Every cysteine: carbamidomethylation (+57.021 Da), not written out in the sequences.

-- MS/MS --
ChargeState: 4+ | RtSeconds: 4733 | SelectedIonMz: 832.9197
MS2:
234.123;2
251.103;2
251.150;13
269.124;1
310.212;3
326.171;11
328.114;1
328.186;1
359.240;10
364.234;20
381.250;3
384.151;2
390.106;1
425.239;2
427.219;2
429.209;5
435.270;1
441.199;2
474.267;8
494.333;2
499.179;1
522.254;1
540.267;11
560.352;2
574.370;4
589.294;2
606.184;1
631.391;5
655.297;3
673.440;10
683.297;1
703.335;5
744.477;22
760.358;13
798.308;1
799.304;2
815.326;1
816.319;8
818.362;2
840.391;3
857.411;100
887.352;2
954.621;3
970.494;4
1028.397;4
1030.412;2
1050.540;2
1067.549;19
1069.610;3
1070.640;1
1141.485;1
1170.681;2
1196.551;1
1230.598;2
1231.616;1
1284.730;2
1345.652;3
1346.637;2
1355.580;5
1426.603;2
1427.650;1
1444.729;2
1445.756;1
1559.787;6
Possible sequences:
1) LHIPIVAPLDTNCDPDLVDYPIPGNDDAIR, high
Explained intensity: 80%
Backbone bonds with an ion: 17 of 29
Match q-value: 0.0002
Organism: Helicobacter pylori
Measured neutral mass: 3327.650 Da
Stretches of unproven order: L1-H2, P4-I5, P8-L9, D10-T11, C13-D14, P15-Y20, A28-R30
Identified fragments: 857.411 = y8 | 744.477 = b7 | 364.234 = b3 | 1067.549 = y10 | 760.358 = y7 | 251.150 = b2 | 540.267 = int. PDLVD | 326.171 = int. PLD | 673.440 = b6 | 359.240 = y3 | 474.267 = y4 | 1559.787 = b14 | 703.335 = y6 | 429.209 = y8²⁺ | 574.370 = b5 | 970.494 = y9 | 840.391 = y8-NH3 | 381.250 = int. PIVA | 954.621 = b9 | 310.212 = int. PIV | 589.294 = y5 | 384.151 = int. PGND | 441.199 = int. DPDL | 425.239 = int. PDLV | 427.219 = int. PLDT | 1284.730 = b12 | 1170.681 = b11 | 328.114 = int. DPD | 390.106 = int. NCD | 499.179 = int. PGNDD | 328.186 = int. DLV | 269.124 = int. PGN

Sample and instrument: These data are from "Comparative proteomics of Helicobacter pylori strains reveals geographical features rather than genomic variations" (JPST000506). Digest: trypsin.